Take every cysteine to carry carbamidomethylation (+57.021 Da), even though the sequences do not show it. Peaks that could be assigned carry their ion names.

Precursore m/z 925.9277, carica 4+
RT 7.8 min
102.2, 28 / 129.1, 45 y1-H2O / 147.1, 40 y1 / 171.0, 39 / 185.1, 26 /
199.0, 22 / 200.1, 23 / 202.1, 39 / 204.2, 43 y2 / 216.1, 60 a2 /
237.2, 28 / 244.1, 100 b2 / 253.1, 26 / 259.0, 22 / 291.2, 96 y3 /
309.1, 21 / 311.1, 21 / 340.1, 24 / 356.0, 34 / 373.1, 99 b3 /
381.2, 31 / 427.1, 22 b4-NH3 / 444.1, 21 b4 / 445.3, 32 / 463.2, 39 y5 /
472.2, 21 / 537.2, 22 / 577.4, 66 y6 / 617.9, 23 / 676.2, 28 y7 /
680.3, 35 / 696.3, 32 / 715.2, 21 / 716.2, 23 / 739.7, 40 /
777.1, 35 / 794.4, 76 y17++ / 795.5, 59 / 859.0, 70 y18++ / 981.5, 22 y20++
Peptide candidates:
#1 NEEAQVHDKLNSGMVSNMEGTAGGERPSVVNGDSGK [0.90]
Mods: none | Elemental formula: C148H242N48O59S2 | Monoisotopic mass: 3699.6853 Da | Intensity explained: 53% | Bonds covered: 12 of 35 | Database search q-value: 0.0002 | Neutral mass: 3699.682 Da

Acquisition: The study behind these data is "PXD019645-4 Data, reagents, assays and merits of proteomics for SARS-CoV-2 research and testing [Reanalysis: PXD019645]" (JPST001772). The digest was prepared with trypsin. These spectra were measured on Orbitrap Fusion Lumos. MS2 resolution: low (0.5 m/z tolerance).